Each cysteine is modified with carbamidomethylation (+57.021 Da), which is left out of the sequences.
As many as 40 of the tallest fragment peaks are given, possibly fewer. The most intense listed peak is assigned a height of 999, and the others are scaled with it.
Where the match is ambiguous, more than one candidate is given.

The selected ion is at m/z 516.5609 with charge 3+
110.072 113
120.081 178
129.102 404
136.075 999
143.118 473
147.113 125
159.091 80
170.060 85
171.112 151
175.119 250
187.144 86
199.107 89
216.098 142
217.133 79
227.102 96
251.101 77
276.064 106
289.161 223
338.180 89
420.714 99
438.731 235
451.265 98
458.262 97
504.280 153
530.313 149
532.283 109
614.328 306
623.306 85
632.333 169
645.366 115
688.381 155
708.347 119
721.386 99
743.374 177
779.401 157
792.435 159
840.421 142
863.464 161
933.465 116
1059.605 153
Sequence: YDDCMAFLKDNR, probability 0.99
Mods: only the fixed ones
Elemental formula: C65H98N18O22S2
Explained intensity: 35%
Backbone bonds with an ion: 6 of 11
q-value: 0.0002
Protein: Cytochrome P450 of bacillaene metabolism (BATR1942_06420, A0ABN3ZBQ5)
Position in protein: 50-61
Precursor neutral mass: 1546.661 Da
Residues whose order the peaks leave open: Y1-M5, K9-D10
Assigned peaks:
110.072 113 none
120.081 178 F immonium
129.102 404 none
136.075 999 Y immonium
143.118 473 none
147.113 125 none
159.091 80 none
170.060 85 none
171.112 151 none
175.119 250 y1
187.144 86 none
199.107 89 none
216.098 142 none
217.133 79 none
227.102 96 none
251.101 77 a2
276.064 106 none
289.161 223 y2
338.180 89 none
420.714 99 none
438.731 235 none
451.265 98 none
458.262 97 none
504.280 153 FLKD internal
530.313 149 none
532.283 109 y4
614.328 306 none
623.306 85 none
632.333 169 none
645.366 115 y5
688.381 155 none
708.347 119 none
721.386 99 none
743.374 177 none
779.401 157 none
792.435 159 y6
840.421 142 none
863.464 161 y7
933.465 116 none
1059.605 153 none
Probable co-eluting peptide: KDTIYSPEYLYR, 3+, precursor 516.60. Ions: 338.180 y2, 451.265 y3, 458.262 b4, 614.328 y4, 743.374 y5, 840.421 y6

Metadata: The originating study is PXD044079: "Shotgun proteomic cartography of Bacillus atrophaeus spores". Source species: Bacillus atrophaeus ATCC 9372. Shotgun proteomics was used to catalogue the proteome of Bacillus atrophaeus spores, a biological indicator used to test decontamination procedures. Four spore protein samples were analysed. Experimental condition: strain: ATCC 9372; material: spores; extract: SDS-PAGE single band, trypsin digest. The protein sample was treated with trypsin for digestion. Spectra were acquired on Q Exactive HF.